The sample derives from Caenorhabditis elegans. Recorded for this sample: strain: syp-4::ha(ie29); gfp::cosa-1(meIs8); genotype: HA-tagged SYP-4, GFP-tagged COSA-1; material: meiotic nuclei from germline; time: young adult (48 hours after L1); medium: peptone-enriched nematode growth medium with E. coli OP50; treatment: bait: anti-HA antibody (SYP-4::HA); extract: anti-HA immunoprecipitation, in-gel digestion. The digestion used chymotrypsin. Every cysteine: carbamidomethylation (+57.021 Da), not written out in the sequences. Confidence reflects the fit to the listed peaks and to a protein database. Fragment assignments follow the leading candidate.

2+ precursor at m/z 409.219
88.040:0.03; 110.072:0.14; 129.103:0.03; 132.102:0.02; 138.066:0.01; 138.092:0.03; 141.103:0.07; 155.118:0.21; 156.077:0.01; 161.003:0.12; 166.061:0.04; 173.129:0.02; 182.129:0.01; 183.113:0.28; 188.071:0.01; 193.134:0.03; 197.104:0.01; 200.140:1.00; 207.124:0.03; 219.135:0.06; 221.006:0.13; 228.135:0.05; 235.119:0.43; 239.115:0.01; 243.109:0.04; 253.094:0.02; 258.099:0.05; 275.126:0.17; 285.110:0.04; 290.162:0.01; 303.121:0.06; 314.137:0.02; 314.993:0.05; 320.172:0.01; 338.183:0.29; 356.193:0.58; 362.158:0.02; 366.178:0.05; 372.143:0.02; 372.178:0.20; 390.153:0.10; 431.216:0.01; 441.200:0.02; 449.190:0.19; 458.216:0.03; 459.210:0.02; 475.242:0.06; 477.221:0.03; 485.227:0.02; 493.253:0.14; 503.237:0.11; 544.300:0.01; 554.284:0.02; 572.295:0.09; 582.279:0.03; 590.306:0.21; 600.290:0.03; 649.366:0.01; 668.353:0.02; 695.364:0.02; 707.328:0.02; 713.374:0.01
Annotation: 132.102 is y1, 219.135 is y2, 356.193 is y3, 493.253 is y4, 590.306 is y5, 228.135 is b2, 338.183 is y3-18, 475.242 is y4-18, 572.295 is y5-18, 582.279 is b5-17, 200.140 is a2, 207.124 is int(PH-28), 235.119 is int(PH), 275.126 is int(HH), 362.158 is int(HHS), 372.178 is int(PHH), 459.210 is int(PHHS), 110.072 is imm(H)
Possible sequences: {"NLPHHSL": "near certain, 99%"}
Formula: C36H56N12O10; Calculated mass: 816.4242 Da; Intensity explained: 63%; Bonds covered: 5 of 6; Neutral mass: 816.423 Da; Stretches of unproven order: N1-L2